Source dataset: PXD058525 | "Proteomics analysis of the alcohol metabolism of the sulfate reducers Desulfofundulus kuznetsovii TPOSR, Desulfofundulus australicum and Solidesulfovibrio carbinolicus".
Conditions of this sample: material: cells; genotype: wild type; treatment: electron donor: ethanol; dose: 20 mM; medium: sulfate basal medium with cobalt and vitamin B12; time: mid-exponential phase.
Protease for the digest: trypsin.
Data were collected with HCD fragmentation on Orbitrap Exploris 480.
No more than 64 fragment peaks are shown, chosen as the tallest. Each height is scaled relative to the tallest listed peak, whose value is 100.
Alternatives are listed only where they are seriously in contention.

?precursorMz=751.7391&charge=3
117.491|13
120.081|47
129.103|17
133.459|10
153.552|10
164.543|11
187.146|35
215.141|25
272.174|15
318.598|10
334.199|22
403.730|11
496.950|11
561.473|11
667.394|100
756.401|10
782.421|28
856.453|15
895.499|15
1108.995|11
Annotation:
mz,ion
120.081,F immonium
187.146,a2
215.141,b2
272.174,y2
334.199,y6^2
667.394,y6
782.421,y7
856.453,b8
895.499,y8
Interpretation: LTVNELADLGGQFLDPGQIPR
Est. probability: 90%
Mods: none
Molecular formula: C100H161N27O32
Monoisotopic mass: 2252.1801 Da
Mass error: +6.8 ppm
Explained intensity: 71%
Protein match: Uncharacterized protein (C3Y92_03530, A0A4P6HGW8)
Observed mass: 2252.195 Da
Residues the ladder does not order: L1-T2, V3-D8, L9-F13, P16-I19, P20-R21